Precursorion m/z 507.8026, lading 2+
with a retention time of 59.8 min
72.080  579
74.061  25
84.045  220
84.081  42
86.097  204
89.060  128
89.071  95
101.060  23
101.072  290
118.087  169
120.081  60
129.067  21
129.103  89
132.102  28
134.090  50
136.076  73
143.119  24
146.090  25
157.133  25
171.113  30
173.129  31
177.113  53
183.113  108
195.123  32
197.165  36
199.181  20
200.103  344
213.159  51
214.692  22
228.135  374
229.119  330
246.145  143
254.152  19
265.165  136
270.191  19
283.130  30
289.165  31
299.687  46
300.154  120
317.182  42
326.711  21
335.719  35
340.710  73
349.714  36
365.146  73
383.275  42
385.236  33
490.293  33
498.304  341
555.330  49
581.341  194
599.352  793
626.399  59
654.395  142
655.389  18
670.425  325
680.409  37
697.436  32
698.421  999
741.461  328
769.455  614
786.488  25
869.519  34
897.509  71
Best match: RIIDTVAQV
Probability correct: 99%
Alternative assignments: none close
Modifications: none
Calculated monoisotopic mass: 1013.5869 Da
Mass error: +3.6 ppm
Matched intensity: 79%
Backbone bonds with an ion: 7 of 8
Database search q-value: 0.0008
Taxon: Homo sapiens
Neutral mass: 1013.591 Da
Residues whose order the peaks leave open: R1-I2
Peaks accounted for:
* 72.080 = imm V
* 74.061 = imm T
* 84.045 = imm Q-NH3
* 86.097 = imm L/I
* 101.072 = imm Q
* 118.087 = y1
* 143.119 = internal VA-CO
* 171.113 = internal VA
* 200.103 = internal AQ
* 228.135 = y2-H2O
* 229.119 = y2-NH3
* 246.145 = y2
* 270.191 = b2
* 300.154 = y3-NH3
* 317.182 = y3
* 340.710 = b6-H2O^2
* 349.714 = b6^2
* 383.275 = b3
* 385.236 = b7^2
* 498.304 = b4
* 581.341 = b5-H2O
* 599.352 = b5
* 670.425 = a6
* 680.409 = b6-H2O
* 698.421 = b6
* 741.461 = a7
* 769.455 = b7
* 869.519 = a8
* 897.509 = b8

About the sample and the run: The sample under study is from Homo sapiens. The sample: extract: MHC class I immunoprecipitated peptides. Digestion protocol: none (no protease). Run on orbitrap.